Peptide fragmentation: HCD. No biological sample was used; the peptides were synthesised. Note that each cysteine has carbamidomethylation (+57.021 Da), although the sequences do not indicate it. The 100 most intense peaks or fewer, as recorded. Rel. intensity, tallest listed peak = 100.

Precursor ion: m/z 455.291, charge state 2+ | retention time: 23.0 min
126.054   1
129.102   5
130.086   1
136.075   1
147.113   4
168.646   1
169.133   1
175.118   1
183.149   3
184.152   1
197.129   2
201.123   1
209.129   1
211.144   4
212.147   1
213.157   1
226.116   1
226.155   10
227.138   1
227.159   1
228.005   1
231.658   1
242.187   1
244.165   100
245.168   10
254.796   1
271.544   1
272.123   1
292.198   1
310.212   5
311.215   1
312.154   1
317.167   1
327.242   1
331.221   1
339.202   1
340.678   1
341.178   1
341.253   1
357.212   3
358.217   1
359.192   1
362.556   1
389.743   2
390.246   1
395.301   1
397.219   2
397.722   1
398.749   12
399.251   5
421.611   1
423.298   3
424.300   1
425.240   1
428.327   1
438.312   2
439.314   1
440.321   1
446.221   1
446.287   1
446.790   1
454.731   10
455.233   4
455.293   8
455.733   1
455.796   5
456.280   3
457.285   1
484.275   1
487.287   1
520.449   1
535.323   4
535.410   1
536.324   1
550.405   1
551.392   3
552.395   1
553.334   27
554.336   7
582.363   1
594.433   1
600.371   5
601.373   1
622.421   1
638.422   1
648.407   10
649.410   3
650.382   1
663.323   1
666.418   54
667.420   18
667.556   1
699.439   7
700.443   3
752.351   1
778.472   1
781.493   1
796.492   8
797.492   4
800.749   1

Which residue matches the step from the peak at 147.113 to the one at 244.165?
Observed 97.052, residue mass 97.053, matched to proline (P).

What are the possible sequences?
IPVLKDPK
Assignment confidence: 99%
Alternatives: n/a

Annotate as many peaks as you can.
129.102: y_1-H2O; 130.086: y_1-NH3; 147.113: y_1; 169.133: internal PV-CO; 183.149: a_2; 184.152: a_2 isotope; 197.129: internal PV; 211.144: b_2; 212.147: b_2 isotope; 213.157: internal VL; 226.155: y_2-H2O; 227.138: y_2-NH3; 227.159: y_2-H2O isotope; 242.187: internal LK; 244.165: y_2; 245.168: y_2 isotope; 292.198: b_3-H2O; 310.212: b_3; 311.215: b_3 isotope; 341.178: y_3-H2O; 341.253: internal VLK; 357.212: internal LKD; 358.217: internal LKD isotope; 359.192: y_3; 389.743: y_7-H2O²⁺; 390.246: y_7-H2O²⁺ isotope; 395.301: a_4; 398.749: y_7²⁺; 399.251: y_7²⁺ isotope; 423.298: b_4; 424.300: b_4 isotope; 446.287: p-H2O²⁺; 446.790: p-H2O²⁺ isotope; 455.293: p²⁺; 455.796: p²⁺ isotope; 456.280: internal VLKD; 457.285: internal VLKD isotope; 487.287: y_4; 551.392: b_5; 552.395: b_5 isotope; 553.334: internal PVLKD; 554.336: internal PVLKD isotope; 582.363: y_5-H2O; 600.371: y_5; 601.373: y_5 isotope; 638.422: a_6; 648.407: b_6-H2O; 649.410: b_6-H2O isotope; 650.382: internal PVLKDP; 666.418: b_6; 667.420: b_6 isotope; 699.439: y_6; 700.443: y_6 isotope; 796.492: y_7; 797.492: y_7 isotope